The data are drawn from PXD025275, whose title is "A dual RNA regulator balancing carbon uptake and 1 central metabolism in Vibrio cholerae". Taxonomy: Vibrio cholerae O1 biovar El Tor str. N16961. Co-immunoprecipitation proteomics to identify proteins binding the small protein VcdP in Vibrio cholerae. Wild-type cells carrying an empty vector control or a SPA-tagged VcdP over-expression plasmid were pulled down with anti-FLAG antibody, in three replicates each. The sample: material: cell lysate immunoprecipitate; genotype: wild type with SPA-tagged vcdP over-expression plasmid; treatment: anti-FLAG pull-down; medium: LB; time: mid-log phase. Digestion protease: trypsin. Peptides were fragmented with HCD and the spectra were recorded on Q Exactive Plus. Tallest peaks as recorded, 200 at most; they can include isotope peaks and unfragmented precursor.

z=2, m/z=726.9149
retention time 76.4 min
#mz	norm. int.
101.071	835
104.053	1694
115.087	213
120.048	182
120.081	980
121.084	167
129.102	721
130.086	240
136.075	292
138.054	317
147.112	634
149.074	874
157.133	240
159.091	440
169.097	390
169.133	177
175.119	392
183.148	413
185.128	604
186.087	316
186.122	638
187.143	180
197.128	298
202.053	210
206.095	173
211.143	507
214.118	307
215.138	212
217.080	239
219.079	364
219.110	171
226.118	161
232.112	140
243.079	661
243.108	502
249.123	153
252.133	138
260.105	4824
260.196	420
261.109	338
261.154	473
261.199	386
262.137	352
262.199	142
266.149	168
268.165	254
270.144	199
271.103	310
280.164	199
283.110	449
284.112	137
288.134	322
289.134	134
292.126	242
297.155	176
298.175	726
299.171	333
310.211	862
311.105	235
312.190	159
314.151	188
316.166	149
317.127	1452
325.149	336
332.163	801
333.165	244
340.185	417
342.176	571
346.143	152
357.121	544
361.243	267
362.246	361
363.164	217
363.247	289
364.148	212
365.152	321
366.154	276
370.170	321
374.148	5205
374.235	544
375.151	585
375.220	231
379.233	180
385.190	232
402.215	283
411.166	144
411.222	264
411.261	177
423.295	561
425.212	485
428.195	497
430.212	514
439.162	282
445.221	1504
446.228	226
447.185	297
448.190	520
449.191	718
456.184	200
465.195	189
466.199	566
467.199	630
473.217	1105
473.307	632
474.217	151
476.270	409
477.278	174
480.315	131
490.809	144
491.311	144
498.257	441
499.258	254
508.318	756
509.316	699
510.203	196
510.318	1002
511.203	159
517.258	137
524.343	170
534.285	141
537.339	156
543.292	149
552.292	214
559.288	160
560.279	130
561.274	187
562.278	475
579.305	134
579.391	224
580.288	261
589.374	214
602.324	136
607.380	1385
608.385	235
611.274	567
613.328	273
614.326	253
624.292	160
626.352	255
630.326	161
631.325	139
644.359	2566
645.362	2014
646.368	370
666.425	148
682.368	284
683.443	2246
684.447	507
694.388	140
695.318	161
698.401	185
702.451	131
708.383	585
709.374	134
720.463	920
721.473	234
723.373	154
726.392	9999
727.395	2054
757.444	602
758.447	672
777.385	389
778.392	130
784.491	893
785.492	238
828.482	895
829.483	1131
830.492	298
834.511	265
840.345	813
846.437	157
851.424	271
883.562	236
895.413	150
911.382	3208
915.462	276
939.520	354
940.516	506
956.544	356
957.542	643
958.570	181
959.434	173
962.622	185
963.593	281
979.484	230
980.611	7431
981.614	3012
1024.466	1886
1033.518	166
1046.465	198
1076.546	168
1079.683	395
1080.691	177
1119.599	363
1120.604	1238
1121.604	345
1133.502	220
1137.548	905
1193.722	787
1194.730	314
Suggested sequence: MQNVPVTPIVINK
Match confidence: 0.99
Could also be: none in contention
Chemical formula: C65H113N17O18S
Error: -1.2 ppm
Intensity explained: 37%
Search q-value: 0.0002
Neutral mass: 1451.815 Da
Annotation: 101.071 -> imm. Q, 104.053 -> imm. M, 129.102 -> y1-H2O+, 130.086 -> y1-NH3+, 147.112 -> y1+, 232.112 -> a2+, 243.079 -> b2-NH3+, 260.105 -> b2+, 261.109 -> b2+ M+1, 261.154 -> y2+, 280.164 -> int PVT-H2O, 298.175 -> int PVT, 310.211 -> int PIV, 312.190 -> int TPI, 342.176 -> int QNV, 357.121 -> b3-NH3+, 374.148 -> b3+, 374.235 -> y3+, 375.151 -> b3+ M+1, 411.261 -> int VTPI, 423.295 -> int PIVI, 445.221 -> a4+, 446.228 -> a4+ M+1, 473.217 -> b4+, 473.307 -> y4+, 474.217 -> b4+ M+1, 490.809 -> y9++, 491.311 -> y9++ M+1, 537.339 -> int PIVIN, 607.380 -> int PVTPIV, 608.385 -> int PVTPIV M+1, 683.443 -> y6+, 684.447 -> y6+ M+1, 784.491 -> y7+, 785.492 -> y7+ M+1, 883.562 -> y8+, 963.593 -> y9-NH3+, 980.611 -> y9+, 981.614 -> y9+ M+1, 1079.683 -> y10+, 1080.691 -> y10+ M+1, 1193.722 -> y11+, 1194.730 -> y11+ M+1